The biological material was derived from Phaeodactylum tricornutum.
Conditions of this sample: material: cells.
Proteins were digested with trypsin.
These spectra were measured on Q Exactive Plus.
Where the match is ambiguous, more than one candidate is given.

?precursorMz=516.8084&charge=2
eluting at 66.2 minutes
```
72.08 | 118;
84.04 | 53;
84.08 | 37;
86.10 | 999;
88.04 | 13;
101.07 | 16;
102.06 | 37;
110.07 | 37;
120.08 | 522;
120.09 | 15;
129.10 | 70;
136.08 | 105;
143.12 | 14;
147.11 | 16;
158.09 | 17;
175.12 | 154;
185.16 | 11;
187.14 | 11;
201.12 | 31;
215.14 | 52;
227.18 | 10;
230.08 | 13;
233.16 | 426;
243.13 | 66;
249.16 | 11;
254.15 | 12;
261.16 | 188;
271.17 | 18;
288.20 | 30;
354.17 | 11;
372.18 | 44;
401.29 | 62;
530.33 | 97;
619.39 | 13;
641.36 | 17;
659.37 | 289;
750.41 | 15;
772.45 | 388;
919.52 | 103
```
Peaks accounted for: 86.10: L/I immonium, 120.08: F immonium, 233.16: a2, 772.45: y6, 659.37: y5, 261.16: b2, 175.12: y1, 919.52: y7, 530.33: y4, 243.13: IE internal, 401.29: y3, 84.04: E-H2O immonium, 215.14: IE-CO internal, 372.18: IEE internal, 102.06: E immonium, 288.20: y2, 271.17: y2-NH3, 158.09: y1-NH3, 641.36: y5-H2O, 354.17: IEE-H2O internal, 227.18: IL internal
Sequence: LFIEEILR
Certainty: high
Modified residues: none
Molecular formula: C49H81N11O13
Calculated mass: 1031.6015 Da
Error: +0.7 ppm
Share of listed intensity explained: 87%
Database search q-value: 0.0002
From protein: UDP-glucose 4-epimerase (GALE1, B5Y3S0)
Position in protein: 164-171
Precursor neutral mass: 1031.602 Da